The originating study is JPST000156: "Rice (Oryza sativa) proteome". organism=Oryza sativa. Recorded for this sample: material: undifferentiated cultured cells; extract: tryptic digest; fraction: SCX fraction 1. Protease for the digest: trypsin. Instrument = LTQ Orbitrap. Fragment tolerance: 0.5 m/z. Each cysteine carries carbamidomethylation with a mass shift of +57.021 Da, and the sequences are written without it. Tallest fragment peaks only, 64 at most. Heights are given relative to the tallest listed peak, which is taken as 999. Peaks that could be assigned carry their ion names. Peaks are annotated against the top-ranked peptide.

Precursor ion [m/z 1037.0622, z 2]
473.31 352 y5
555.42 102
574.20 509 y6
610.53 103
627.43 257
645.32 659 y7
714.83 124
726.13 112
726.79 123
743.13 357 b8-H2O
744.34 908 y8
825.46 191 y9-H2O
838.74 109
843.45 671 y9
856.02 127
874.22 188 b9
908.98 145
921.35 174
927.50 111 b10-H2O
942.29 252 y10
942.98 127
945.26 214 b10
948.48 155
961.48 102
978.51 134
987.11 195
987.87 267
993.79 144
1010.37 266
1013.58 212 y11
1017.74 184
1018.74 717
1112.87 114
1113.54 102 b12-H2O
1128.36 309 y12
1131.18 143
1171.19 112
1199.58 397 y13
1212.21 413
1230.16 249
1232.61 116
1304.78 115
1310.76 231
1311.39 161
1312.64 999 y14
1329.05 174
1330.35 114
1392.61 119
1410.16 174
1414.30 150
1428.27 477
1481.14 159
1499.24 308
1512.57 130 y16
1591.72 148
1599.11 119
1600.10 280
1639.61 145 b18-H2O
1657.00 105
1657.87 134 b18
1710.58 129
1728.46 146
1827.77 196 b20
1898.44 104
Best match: VASDSTTVLADAVVVATGAVAR
Reliability: 99%
Also possible: none
Modifications: none
Molecular formula: C88H153N25O32
Monoisotopic mass: 2072.1113 Da
Matched intensity: 47%
Backbone bonds with an ion: 13 of 21
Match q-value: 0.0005
Protein match: Thioredoxin reductase NTRB (NTRB, Q6ZFU6)
Order not fixed by the main ion series: V1-T6, T7-V8, A19-V20, A21-R22